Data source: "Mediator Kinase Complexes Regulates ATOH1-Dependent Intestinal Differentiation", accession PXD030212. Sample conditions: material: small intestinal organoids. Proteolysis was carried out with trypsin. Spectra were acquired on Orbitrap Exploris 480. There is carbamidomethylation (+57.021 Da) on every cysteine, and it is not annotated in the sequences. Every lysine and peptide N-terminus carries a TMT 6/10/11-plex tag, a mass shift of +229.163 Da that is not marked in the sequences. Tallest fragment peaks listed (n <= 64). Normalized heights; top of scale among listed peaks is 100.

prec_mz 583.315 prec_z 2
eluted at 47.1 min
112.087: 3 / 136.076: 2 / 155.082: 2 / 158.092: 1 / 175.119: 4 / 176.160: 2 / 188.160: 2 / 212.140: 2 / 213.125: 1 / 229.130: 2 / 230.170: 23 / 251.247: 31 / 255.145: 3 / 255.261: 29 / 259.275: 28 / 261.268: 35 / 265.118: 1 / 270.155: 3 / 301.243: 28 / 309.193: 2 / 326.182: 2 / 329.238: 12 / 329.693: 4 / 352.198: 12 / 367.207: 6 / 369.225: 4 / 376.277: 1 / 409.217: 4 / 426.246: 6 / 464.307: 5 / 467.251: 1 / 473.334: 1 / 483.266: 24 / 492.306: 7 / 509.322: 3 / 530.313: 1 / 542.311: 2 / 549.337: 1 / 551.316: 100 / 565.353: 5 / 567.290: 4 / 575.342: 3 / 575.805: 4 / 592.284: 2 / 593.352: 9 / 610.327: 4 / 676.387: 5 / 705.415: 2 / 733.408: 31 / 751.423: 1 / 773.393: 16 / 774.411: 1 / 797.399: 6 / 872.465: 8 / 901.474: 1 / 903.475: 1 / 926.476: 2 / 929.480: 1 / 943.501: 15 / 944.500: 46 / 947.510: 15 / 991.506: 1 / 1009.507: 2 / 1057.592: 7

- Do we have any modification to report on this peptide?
  Yes. Modification list: oxidation on M4.

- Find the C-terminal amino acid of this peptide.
  The residue is arginine (R).

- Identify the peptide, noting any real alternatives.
  - VYTM[+15.9949]GPPR (99%)

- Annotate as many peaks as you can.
  112.087 (Imm-R-NH3) | 136.076 (Imm-Y) | 158.092 (y1-NH3) | 175.119 (y1) | 230.170 (tag ion) | 255.145 (y2-NH3) | 301.243 (a1) | 329.238 (b1) | 352.198 (y3-NH3) | 369.225 (y3) | 409.217 (y4-NH3) | 426.246 (y4) | 464.307 (a2) | 492.306 (b2) | 551.316 (p-CH4SO 2+) | 565.353 (a3) | 575.342 (b3-H2O) | 593.352 (b3) | 610.327 (y6-CH4SO) | 676.387 (b4-CH4SO) | 733.408 (b5-CH4SO) | 773.393 (y7-CH4SO) | 797.399 (b5) | 991.506 (b7)